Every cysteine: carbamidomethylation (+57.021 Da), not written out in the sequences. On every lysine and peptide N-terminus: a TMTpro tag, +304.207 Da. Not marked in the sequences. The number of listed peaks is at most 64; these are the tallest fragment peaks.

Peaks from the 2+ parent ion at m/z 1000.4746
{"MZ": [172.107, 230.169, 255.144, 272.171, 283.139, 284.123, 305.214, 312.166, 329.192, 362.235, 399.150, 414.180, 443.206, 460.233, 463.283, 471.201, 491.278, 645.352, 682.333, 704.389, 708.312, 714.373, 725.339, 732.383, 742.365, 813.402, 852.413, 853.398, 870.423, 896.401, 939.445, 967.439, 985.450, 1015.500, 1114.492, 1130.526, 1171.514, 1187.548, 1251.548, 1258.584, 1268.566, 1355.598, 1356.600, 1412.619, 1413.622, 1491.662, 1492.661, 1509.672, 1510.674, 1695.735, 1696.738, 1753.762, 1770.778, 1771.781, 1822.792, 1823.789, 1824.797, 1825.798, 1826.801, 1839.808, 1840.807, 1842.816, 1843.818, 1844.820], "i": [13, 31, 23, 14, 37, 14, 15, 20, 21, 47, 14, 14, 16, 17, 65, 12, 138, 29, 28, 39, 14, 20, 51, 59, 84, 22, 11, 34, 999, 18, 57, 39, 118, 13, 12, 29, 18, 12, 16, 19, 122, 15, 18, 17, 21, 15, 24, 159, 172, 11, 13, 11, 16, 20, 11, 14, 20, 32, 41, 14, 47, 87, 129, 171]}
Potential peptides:
1) GEPGSPGEN(deam)GAPGQMGPR	99%
Molecular formula: C76[13C]7H131N23[15N]2O30S | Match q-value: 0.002 | Species: Homo sapiens | Neutral mass: 1998.935 Da | Order not fixed by the main ion series: P12-Q14, P17-R18
Fragment assignments: 255.144 y(2)-NH3, 272.171 y(2), 283.139 int(PGQ), 284.123 int(EPG), 305.214 intact tag, 312.166 y(3)-NH3, 329.192 y(3), 362.235 b(1), 399.150 int(PGEN(deam)), 414.180 int(PGQM), 443.206 y(4)-NH3, 460.233 y(4), 463.283 a(2), 471.201 int(PGQMG), 491.278 b(2), 645.352 b(4), 704.389 a(5), 714.373 b(5)-H2O, 725.339 y(7)-NH3, 732.383 b(5), 742.365 y(7), 813.402 y(8), 853.398 y(9)-NH3, 870.423 y(9), 985.450 y(10), 1015.500 b(8), 1114.492 y(11), 1130.526 b(9), 1171.514 y(12), 1187.548 b(10), 1251.548 y(13)-NH3, 1258.584 b(11), 1268.566 y(13), 1355.598 y(14), 1356.600 y(14) isotope, 1412.619 y(15), 1413.622 y(15) isotope, 1491.662 y(16)-H2O, 1492.661 y(16)-H2O isotope, 1509.672 y(16), 1510.674 y(16) isotope

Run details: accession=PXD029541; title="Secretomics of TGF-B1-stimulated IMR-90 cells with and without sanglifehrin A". The sample analysed here came from Homo sapiens. Digestion protease: trypsin.